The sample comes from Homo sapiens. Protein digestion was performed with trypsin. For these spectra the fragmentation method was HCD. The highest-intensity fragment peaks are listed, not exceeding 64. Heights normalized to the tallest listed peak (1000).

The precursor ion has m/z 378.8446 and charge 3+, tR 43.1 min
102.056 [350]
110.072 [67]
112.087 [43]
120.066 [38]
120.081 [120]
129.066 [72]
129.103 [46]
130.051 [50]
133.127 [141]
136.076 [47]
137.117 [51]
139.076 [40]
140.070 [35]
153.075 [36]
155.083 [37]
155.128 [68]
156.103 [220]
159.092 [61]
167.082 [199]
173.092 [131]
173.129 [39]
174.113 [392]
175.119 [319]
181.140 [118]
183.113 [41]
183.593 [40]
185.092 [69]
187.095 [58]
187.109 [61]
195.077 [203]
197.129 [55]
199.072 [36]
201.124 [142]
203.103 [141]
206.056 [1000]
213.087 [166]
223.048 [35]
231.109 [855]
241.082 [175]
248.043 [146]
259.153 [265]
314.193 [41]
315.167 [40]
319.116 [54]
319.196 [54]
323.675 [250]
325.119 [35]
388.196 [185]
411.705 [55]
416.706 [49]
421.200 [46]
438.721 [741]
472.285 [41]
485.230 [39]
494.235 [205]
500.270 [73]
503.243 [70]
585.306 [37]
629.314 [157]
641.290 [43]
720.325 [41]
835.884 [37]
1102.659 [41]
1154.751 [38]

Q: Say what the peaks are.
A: 175.119 y1 +R, 259.153 y3^2 +WR, 323.675 y4^2 +E, 388.196 y5^2 +E, 438.721 y6^2 +T, 503.243 y7^2 +E, 314.193 y2-17, 500.270 y3-17, 629.314 y4-17, 494.235 y7-18^2, 241.082 b2-18, 102.056 a1, 112.087 imm(R-17), 159.092 imm(W)

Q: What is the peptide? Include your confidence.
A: EETEEWRR (0.99)